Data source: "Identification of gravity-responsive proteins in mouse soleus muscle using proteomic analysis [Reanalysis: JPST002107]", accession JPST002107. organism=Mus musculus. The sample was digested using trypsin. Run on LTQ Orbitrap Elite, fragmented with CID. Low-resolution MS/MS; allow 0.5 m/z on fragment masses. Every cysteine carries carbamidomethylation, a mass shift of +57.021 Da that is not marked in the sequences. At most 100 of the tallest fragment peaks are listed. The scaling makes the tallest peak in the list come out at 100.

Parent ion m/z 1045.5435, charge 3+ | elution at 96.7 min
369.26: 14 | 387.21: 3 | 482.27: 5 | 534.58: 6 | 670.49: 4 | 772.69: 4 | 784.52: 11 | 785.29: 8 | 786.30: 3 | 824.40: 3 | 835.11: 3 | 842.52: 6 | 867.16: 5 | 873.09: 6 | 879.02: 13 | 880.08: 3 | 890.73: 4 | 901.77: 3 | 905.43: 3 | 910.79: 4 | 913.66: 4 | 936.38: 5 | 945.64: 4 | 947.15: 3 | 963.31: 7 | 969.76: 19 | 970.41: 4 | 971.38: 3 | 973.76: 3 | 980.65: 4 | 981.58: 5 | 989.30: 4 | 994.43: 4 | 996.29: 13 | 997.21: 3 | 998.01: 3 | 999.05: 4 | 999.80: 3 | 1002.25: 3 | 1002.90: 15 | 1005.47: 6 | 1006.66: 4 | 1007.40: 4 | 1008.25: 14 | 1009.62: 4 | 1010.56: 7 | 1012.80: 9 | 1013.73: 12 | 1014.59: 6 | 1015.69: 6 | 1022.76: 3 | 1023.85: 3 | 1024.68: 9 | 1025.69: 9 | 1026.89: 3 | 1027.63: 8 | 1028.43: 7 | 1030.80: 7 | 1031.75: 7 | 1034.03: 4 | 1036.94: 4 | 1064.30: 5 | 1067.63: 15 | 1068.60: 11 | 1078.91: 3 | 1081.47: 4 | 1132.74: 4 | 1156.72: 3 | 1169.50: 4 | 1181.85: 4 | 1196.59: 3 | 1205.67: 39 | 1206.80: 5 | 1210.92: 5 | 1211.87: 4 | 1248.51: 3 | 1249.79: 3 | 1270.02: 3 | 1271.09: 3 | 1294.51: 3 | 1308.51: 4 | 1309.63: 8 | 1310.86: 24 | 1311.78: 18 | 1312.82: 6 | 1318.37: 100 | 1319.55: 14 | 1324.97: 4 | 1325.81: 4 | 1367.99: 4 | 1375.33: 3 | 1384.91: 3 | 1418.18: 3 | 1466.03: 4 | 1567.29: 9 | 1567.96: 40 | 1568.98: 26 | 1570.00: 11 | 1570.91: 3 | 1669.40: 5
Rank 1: (carb)-ADASIPKPGEEKEATPCPSILQLEELLR (confidence 0.30)
Assignments: [(772.69, "y6"), (1013.73, "y8"), (1310.86, "y11"), (1567.96, "y13"), (835.11, "y14^2+"), (1156.72, "y20^2+"), (879.02, "y23^3+"), (1009.62, "b10"), (996.29, "b19-H2O^2+"), (784.52, "b15^2+ or y13^2+"), (1014.59, "y8 M+1"), (1311.78, "y11 M+1"), (1568.98, "y13 M+1")]